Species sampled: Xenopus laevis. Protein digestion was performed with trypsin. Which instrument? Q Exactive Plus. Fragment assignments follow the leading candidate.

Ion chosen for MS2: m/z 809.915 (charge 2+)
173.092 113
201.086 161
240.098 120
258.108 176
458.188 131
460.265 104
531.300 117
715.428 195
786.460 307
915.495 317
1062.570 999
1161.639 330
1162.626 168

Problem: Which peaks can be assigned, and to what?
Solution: 1062.57 = y9, 1161.64 = y10, 915.50 = y8, 786.46 = y7, 715.43 = y6, 258.11 = int. EQ, 201.09 = b2, 458.19 = b4, 240.10 = int. EQ-H2O, 531.30 = y4, 173.09 = a2, 460.27 = y3

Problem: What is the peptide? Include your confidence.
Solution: AEEQVFEAALAWVR
ID confidence: 99%

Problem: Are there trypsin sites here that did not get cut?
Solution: Count: 0.